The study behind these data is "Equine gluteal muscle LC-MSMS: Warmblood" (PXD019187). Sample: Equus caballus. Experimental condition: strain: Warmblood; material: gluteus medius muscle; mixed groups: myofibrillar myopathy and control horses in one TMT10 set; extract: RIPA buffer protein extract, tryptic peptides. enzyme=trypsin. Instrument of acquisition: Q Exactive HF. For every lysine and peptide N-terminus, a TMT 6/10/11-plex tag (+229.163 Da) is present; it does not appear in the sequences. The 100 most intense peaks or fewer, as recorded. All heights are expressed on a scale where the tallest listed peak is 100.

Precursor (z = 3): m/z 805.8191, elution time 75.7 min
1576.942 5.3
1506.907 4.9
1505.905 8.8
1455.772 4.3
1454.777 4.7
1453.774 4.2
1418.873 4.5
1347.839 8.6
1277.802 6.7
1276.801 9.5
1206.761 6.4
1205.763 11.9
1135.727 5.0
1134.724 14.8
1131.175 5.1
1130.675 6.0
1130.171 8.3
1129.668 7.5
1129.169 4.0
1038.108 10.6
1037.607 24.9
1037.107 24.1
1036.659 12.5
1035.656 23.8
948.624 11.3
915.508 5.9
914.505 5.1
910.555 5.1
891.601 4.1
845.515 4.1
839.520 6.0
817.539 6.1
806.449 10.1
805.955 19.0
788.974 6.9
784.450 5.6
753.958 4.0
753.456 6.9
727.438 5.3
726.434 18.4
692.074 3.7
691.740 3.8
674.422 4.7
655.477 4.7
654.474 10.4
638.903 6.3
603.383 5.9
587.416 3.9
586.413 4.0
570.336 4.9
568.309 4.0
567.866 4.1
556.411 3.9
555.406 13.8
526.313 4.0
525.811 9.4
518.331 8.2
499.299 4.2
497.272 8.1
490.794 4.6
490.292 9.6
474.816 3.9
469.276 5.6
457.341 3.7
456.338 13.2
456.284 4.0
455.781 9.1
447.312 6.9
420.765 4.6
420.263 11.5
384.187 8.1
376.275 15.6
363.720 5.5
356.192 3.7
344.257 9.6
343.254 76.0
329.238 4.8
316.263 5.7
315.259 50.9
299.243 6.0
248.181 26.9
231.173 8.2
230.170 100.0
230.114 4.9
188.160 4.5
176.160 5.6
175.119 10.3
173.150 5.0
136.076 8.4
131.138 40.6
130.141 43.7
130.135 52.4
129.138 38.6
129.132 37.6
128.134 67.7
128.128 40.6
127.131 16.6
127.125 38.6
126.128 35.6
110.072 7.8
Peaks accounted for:
376.275 → y1 +K
447.312 → y2 +A
891.601 → y4 +SK
948.624 → y5 +G
474.816 → y5++
1035.656 → y6 +S
518.331 → y6++
1134.724 → y7 +V
567.866 → y7++
1205.763 → y8 +A
603.383 → y8++
1276.801 → y9 +A
638.903 → y9++
1347.839 → y10 +A
674.422 → y10++
1418.873 → y11 +A
1505.905 → y12 +S
753.456 → y12++
1576.942 → y13 +A
788.974 → y13++
845.515 → y14++ +L
1037.107 → y19++
691.740 → y19+++
343.254 → b1 +I
726.434 → b6
839.520 → b7 +L
910.555 → b8 +A
315.259 → a1
230.114 → int(TGA)
384.187 → int(PGTGA)
497.272 → int(PGTGAL)
230.170 → tag ion
126.128 → reporter ion
127.125 → reporter ion
127.131 → reporter ion
128.128 → reporter ion
128.134 → reporter ion
129.132 → reporter ion
129.138 → reporter ion
130.135 → reporter ion
130.141 → reporter ion
131.138 → reporter ion
231.173 → tag ion isotope
316.263 → a1 isotope
344.257 → b1 isotope
692.074 → y19+++ isotope
727.438 → b6 isotope
753.958 → y12++ isotope
1036.659 → y6 isotope
1037.607 → y19++ isotope
1038.108 → y19++ 2nd isotope
1135.727 → y7 isotope
1206.761 → y8 isotope
1277.802 → y9 isotope
1506.907 → y12 isotope
First choice: IPGTGALASAAAAVSGSKAK (prob. 0.99)
Modifications: only the fixed ones; Calculated mass: 2414.4465 Da; Mass error: -4.6 ppm; Explained intensity: 76%; Protein: Reticulon (RTN2, F6UMT3); Residues: 521-540; Species: Equus caballus; Stretches of unproven order: P2-A6, S17-K18